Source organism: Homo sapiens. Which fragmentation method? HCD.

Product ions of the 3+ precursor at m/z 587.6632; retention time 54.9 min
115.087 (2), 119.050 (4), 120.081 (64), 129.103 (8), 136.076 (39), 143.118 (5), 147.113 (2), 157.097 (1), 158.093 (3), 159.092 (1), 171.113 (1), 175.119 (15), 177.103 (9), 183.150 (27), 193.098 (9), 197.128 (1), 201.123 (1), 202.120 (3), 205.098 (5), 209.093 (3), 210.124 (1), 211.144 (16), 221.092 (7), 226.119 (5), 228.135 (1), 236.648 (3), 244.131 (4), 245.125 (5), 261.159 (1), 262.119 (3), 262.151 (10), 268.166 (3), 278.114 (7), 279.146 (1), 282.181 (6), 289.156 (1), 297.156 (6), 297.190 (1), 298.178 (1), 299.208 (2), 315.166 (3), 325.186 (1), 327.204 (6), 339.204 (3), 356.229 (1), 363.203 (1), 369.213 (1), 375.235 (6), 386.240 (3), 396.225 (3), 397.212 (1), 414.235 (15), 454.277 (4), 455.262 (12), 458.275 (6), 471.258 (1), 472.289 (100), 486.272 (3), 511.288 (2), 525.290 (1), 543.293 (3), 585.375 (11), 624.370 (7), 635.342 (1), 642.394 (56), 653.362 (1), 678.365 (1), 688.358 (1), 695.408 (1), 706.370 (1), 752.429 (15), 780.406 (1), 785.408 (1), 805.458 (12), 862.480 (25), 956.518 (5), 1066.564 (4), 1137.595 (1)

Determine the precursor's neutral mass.
The neutral mass is 1759.968 Da, from (m/z − 1.00728) × 3.

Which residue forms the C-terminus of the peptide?
R, arginine.

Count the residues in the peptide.
A total of 17 residues.

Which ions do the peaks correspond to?
175.119 y1 | 262.151 y2 | 375.235 y3 | 472.289 y4 | 236.648 y4^2 | 585.375 y5 | 642.394 y6 | 805.458 y7 | 862.480 y8 | 1066.564 y10 | 158.093 b3^2 | 245.125 y2-NH3 | 454.277 y4-H2O | 455.262 y4-NH3 | 228.135 y4-NH3^2 | 143.118 internal AV-CO | 171.113 internal AV | 177.103 internal GF-CO | 183.150 internal PL-CO | 193.098 internal GY-CO | 197.128 internal VP | 201.123 internal IS | 205.098 internal GF | 211.144 internal PL | 221.092 internal GY | 262.119 internal GFG | 268.166 internal AVP | 278.114 internal GYG | 282.181 internal PLA | 298.178 internal PIS | 339.204 internal PLAG | 486.272 internal PLAGF | 543.293 internal PLAGFG | 120.081 immonium F | 136.076 immonium Y

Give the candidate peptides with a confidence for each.
SRAVPLAGFGYGLPISR
Conf.: 99%

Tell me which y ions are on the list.
y1, y2, y3, y4, y5, y6, y7, y8 and y10.

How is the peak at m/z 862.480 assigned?
Ion y8 is the peak at m/z 862.480: the last 8 residues (GYGLPISR), charge 1+.

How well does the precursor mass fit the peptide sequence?
The calculated m/z equals 587.6651; accordingly, the error equals -3.2 ppm.